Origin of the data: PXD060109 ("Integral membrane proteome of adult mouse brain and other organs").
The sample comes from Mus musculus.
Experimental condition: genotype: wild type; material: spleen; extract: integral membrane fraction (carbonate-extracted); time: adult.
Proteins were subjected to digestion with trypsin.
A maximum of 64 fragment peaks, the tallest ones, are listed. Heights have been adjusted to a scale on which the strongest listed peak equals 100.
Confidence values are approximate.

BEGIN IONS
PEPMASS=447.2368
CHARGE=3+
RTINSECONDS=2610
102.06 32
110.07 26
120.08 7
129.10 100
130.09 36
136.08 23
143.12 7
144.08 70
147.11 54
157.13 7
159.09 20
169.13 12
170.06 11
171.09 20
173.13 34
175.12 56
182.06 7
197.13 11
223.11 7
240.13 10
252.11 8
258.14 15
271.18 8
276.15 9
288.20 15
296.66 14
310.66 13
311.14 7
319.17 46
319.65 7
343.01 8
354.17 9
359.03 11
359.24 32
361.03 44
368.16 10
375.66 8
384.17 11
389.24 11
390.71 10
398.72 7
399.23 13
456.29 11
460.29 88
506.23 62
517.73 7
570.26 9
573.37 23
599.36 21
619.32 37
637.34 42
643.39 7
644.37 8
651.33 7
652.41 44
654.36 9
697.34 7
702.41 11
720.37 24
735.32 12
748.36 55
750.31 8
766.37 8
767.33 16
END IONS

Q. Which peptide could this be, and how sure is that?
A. KNHEEEITALR - 0.99

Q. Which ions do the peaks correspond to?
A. [(460.29, "y4"), (175.12, "y1"), (102.06, "imm. E"), (359.24, "y3"), (110.07, "imm. H"), (573.37, "y5"), (767.33, "b6"), (288.20, "y2"), (702.41, "y6"), (384.17, "b6^2"), (375.66, "b6-17^2"), (750.31, "b6-17"), (271.18, "y2-17"), (319.65, "b5^2"), (311.14, "b5-17^2")]